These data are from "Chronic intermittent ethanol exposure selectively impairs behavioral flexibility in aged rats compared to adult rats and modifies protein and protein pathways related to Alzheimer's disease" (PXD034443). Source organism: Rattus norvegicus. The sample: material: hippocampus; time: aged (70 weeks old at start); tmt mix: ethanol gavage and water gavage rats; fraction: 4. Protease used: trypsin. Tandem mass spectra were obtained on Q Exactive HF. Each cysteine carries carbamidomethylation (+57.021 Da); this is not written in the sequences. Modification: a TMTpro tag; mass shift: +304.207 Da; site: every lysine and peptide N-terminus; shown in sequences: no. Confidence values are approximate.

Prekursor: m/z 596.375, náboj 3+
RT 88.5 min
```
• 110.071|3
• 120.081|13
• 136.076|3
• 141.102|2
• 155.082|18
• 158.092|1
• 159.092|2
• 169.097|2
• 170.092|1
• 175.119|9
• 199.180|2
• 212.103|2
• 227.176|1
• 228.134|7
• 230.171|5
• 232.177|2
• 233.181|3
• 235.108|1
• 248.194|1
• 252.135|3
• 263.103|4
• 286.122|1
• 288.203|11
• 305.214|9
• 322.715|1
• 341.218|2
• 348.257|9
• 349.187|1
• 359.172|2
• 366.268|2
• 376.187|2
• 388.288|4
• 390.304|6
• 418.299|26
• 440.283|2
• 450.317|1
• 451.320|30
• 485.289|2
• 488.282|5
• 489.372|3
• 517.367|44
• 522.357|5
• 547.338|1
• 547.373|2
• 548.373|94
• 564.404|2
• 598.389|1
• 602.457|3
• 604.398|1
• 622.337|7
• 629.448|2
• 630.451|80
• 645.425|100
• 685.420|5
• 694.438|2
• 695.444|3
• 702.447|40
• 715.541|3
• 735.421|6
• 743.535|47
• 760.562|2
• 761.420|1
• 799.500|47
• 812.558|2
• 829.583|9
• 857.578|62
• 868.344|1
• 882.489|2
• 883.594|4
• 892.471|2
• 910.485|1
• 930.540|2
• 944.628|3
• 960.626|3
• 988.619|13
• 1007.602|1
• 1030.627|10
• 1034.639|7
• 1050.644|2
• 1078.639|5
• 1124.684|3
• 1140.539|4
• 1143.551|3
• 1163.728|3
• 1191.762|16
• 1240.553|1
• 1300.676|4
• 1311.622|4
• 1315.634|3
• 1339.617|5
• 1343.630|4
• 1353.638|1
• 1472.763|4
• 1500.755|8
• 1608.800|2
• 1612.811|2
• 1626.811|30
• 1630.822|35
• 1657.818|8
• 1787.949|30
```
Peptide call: LVLLNMPGPPK - 99%
Mods: only the fixed ones | Theoretical neutral mass: 1786.1036 Da | Explained intensity: 67% | Bond coverage: 10 of 10 | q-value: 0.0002 | Measured neutral mass: 1786.103 Da | Residues whose order the peaks leave open: none
Peak annotations: 155.082 [int PG]; 199.180 [int LL-CO]; 227.176 [int LL]; 228.134 [int LN]; 252.135 [int PGP]; 286.122 [int MPG]; 305.214 [cleaved tag]; 341.218 [int LLN]; 349.187 [int PGPP]; 359.172 [int LNM]; 390.304 [a1]; 418.299 [b1]; 440.283 [int VLLN]; 451.320 [y1]; 489.372 [a2]; 517.367 [b2]; 548.373 [y2]; 602.457 [a3]; 630.451 [b3]; 645.425 [y3]; 685.420 [y10++]; 702.447 [y4]; 715.541 [a4]; 743.535 [b4]; 799.500 [y5]; 829.583 [a5]; 857.578 [b5]; 930.540 [y6]; 960.626 [a6]; 988.619 [b6]; 1124.684 [b8-H2O]